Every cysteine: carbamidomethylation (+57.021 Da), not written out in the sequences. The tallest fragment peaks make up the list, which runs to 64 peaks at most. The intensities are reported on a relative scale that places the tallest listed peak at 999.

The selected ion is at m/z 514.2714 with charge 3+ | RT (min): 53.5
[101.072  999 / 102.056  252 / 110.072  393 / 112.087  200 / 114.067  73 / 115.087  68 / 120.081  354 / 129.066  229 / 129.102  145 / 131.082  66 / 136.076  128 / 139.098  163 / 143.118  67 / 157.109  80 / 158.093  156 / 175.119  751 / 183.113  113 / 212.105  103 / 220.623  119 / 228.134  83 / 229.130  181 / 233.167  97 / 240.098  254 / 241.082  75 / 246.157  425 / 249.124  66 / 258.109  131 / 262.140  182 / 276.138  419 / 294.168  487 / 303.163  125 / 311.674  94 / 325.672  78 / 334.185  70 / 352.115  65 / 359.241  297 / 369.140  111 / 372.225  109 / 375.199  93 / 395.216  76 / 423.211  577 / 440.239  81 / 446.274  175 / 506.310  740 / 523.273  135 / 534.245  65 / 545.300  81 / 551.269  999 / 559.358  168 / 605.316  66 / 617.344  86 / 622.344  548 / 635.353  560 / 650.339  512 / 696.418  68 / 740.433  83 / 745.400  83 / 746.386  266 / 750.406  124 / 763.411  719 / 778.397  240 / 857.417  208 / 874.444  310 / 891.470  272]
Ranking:
  RHEQVQQEFIAR (prob. 0.99)
PTMs: none
Elemental formula: C66H105N23O20
Precursor error: +1.1 ppm
Backbone bonds with an ion: 10 of 11
Taxon: Bordetella bronchiseptica
Observed mass: 1539.792 Da
Residues the ladder does not order: R1-H2
Peak assignments: {"551.269": "b4", "101.072": "imm(Q)", "175.119": "y1", "506.310": "y4", "763.411": "y6", "423.211": "b3", "635.353": "y5", "622.344": "a5", "650.339": "b5", "294.168": "b2", "246.157": "y2", "276.138": "b4++", "110.072": "imm(H)", "120.081": "imm(F)", "874.444": "y7-NH3", "359.241": "y3", "891.470": "y7", "746.386": "y6-NH3", "240.098": "internal EQ-H2O", "102.056": "imm(E)", "778.397": "b6", "112.087": "imm(R-NH3)", "229.130": "y2-NH3", "158.093": "y1-NH3", "523.273": "a4", "258.109": "internal EQ", "750.406": "a6", "617.344": "y5-H2O", "745.400": "y6-H2O", "228.134": "internal QV", "157.109": "y1-H2O", "325.672": "b5++", "395.216": "a3", "534.245": "b4-NH3"}

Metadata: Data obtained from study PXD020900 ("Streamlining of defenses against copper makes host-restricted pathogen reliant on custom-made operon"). Sample source (organism): Bordetella bronchiseptica. Experimental condition: material: cells; medium: Stainer-Scholte medium. The protease here was trypsin. Data were collected on Q Exactive.